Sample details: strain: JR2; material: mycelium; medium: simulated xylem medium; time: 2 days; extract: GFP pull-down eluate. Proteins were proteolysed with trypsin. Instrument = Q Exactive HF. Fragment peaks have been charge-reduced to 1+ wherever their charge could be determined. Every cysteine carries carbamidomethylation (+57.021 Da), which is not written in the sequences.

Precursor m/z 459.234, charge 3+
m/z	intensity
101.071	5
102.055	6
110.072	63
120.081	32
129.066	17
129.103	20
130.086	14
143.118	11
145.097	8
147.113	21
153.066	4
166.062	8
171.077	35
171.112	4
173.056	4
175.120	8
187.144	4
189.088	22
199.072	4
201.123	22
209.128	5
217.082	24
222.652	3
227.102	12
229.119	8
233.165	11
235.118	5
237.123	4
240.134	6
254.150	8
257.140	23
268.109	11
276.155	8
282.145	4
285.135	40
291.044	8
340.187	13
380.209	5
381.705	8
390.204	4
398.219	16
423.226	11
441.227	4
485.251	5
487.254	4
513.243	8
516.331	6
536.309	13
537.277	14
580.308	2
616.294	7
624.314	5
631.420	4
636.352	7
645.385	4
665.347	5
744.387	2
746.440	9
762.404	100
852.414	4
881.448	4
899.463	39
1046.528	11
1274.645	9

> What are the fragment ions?
y1 (147.11) | y2 (276.16) | y3 (423.23) | y4 (536.31) | y5 (665.35) | y6 (762.40) | y6^2+ (381.71) | y7 (899.46) | y8 (1046.53) | y9^2+ (580.31) | y10 (1274.65) | b2 (217.08) | y1-18 (129.10) | y1-17 (130.09) | y6-18 (744.39) | y7-18 (881.45) | y7-18^2+ (441.23) | b2-18 (199.07) | a2 (189.09) | int(DI-28) (201.12) | int(PE) (227.10) | int(DI) (229.12) | int(HP) (235.12) | int(FH-28) (257.14) | int(FH) (285.14) | int(PEL) (340.19) | int(ELF) (390.20) | int(IFH) (398.22) | int(PELF) (487.25) | int(DIFH) (513.24) | int(PELFE) (616.29) | immonium E (102.06) | immonium H (110.07) | immonium F (120.08)

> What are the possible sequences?
TDIFHPELFEK (almost certain, 99%)

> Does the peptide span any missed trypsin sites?
It has none.

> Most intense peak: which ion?
The peak at m/z 762.404 belongs to y6, i.e. the last 6 residues (PELFEK), charge 1+.

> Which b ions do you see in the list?
b2.

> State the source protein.
Adenylosuccinate synthetase (BJF96_g2153, A0AA44WPW9), residues 150 to 160; the same sequence is also encoded elsewhere (other genes: 1).